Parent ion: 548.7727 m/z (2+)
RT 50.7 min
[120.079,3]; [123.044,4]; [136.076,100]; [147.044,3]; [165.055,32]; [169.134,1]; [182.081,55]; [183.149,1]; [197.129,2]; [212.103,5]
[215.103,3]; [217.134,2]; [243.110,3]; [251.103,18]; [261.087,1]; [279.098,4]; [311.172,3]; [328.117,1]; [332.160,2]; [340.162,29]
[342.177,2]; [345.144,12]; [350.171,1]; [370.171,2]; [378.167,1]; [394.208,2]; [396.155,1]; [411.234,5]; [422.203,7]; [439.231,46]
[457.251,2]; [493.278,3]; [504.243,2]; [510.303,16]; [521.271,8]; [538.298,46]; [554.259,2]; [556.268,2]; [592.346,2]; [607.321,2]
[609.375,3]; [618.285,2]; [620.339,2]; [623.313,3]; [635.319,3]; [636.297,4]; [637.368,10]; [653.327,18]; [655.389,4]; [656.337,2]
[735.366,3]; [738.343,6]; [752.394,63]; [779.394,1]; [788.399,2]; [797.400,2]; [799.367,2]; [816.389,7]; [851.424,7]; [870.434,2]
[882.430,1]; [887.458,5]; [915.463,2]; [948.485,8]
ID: VPNQVVDYY
Posterior probability: 0.99
Modifications: none; Error: +6.5 ppm; Share of listed intensity explained: 79%; Bonds covered: 7 of 8; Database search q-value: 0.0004; Observed mass: 1095.531 Da; Order taken from the database: V1-P2
Fragment assignments:
y(1)+	182.081
y(2)+	345.144
b(2)+	197.129
b(3)+	311.172
b(4)+	439.231
b(5)+	538.298
b(6)+	637.368
b(7)+	752.394
b(8)+	915.463
b(4)-NH3+	422.203
b(5)-NH3+	521.271
b(6)-NH3+	620.339
b(7)-NH3+	735.366
a(2)+	169.134
a(4)+	411.234
a(5)+	510.303
a(6)+	609.375
a(8)+	887.458
internal PN	212.103
internal VD	215.103
internal NQ	243.110
internal DY-CO	251.103
internal DY	279.098
internal PNQ	340.162
internal NQV	342.177
internal VDY	378.167
internal PNQVVD	653.327
imm Y	136.076

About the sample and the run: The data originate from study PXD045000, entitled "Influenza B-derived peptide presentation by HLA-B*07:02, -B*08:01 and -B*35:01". Organism of origin: Homo sapiens. Experimental condition: strain: C1R.B*35:01; material: B-lymphoblastoid cells; genotype: transfected with HLA-B*35:01; treatment: uninfected; extract: HLA class I peptides immunopurified with W6/32 antibody; fraction: pool 5. There was no protease digestion in this experiment. Data were collected on Q Exactive.